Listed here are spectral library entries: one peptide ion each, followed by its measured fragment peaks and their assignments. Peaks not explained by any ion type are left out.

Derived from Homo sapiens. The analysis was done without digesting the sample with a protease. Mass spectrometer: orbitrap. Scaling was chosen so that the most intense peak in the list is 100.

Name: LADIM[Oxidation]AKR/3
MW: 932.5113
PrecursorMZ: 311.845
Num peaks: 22
86.097 100 immonium L/I
88.040 1 immonium D
112.087 1 immonium R-17
157.134 8 a2
159.077 4 internal AD-28
175.120 8 y1
185.129 2 b2
187.072 5 internal AD
201.124 17 internal DI-28
229.119 2 internal DI
272.160 1 a3
300.157 3 b3
303.215 3 y2
374.253 16 y3
457.287 25 y4-64
521.288 26 y4
570.374 21 y5-64
634.370 30 y5
685.403 16 y6-64
749.400 21 y6
756.437 21 y7-64
820.435 19 y7
Match probability: 99%

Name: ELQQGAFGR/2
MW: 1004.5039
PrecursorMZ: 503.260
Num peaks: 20
84.045 25 immonium E-18
86.097 80 immonium L/I
101.071 50 immonium Q
102.056 7 a1
120.081 13 immonium F
175.121 10 y1
215.139 52 a2
225.123 28 b2-18
232.141 28 y2
243.134 6 b2
257.124 5 internal QGA
353.182 26 b3-18
379.210 32 y3
450.248 16 y4
507.268 100 y5
538.262 4 b5-18
618.302 25 y6-17
635.329 75 y6
746.358 19 y7-17
763.386 38 y7
Match probability: 99%

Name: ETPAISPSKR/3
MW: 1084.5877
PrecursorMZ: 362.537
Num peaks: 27
84.045 2 immonium E-18
86.097 6 immonium L/I
141.102 11 internal PA-28
157.134 7 internal AI-28
167.082 2 internal SP-18
169.098 20 internal PA
175.120 5 y1
185.092 15 internal SP
185.129 4 internal AI
201.123 2 internal IS
203.103 9 a2
213.087 6 b2-18
231.099 3 b2
282.181 3 internal PAI
303.214 2 y2
310.139 2 b3-18
344.213 4 y6^2
369.214 3 internal PAIS
370.724 1 y7-18^2
390.246 5 y3
487.300 25 y4
556.318 1 y5-18
574.331 50 y5
687.417 20 y6
758.454 34 y7
837.495 6 y8-18
855.507 100 y8
Match probability: 99%

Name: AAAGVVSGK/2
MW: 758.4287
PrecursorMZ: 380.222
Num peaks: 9
84.082 71 immonium K-17
115.087 59 a2
129.103 100 y1-18
130.087 13 y1-17
143.082 53 b2
147.113 19 y1
291.166 25 y3
546.325 42 y6
617.362 78 y7
Match probability: 98%